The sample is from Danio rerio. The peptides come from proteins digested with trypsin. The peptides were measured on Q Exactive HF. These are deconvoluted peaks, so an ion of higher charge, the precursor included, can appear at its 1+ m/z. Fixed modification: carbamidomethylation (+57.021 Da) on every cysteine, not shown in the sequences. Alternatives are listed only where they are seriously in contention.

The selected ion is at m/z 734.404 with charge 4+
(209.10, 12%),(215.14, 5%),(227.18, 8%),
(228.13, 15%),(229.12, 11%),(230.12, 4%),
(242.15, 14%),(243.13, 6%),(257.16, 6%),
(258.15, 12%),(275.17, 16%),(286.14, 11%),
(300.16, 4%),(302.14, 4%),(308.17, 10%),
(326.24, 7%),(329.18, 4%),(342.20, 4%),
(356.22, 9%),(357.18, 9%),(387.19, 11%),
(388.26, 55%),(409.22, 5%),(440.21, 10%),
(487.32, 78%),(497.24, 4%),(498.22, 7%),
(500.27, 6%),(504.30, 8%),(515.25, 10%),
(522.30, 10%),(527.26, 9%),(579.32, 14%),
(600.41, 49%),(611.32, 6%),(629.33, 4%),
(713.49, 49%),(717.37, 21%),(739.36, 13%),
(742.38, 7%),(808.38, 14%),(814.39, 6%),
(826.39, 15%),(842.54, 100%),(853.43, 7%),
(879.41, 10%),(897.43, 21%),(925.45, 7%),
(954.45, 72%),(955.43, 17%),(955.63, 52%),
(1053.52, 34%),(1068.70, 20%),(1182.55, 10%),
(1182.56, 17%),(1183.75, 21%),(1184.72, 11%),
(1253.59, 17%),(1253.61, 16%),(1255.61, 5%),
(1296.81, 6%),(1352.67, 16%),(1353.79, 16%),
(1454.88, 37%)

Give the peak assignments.
y2+ = 275.17 | y3+ = 388.26 | y4+ = 487.32 | y5+ = 600.41 | y6+ = 713.49 | y7+ = 842.54 | y8+ = 955.63 | y9+ = 1068.70 | y11+ = 1296.81 | y13+ = 1454.88 | b2+ = 209.10 | b3+ = 308.17 | b4+ = 409.22 | b5+ = 522.30 | b6+ = 579.32 | b7+ = 739.36 | b8+ = 826.39 | b9+ = 897.43 | b10+ = 954.45 | b11+ = 1053.52 | b11++ = 527.26 | b12+ = 1182.56 | b13+ = 1253.59 | b14+ = 1352.67 | y2-H2O+ = 257.16 | y2-NH3+ = 258.15 | b5-H2O+ = 504.30 | b8-H2O+ = 808.38 | b9-H2O+ = 879.41 | b9-H2O++ = 440.21 | b19-NH3++ = 925.45 | internal-TL = 215.14 | internal-LL = 227.18 | internal-VQ = 228.13 | internal-VE = 229.12 | internal-QT = 230.12 | internal-LQ = 242.15 | internal-LE = 243.13 | internal-GVE = 286.14 | internal-VEA = 300.16 | internal-ILV = 326.24 | internal-VQT = 329.18 | internal-LDL = 342.20 | internal-LLE = 356.22 | internal-AGVE = 357.18 | internal-TGLD = 387.19

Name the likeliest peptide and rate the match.
AHVTLGCSAGVEAVQTGLDLLEILVLQK
Match confidence: 99%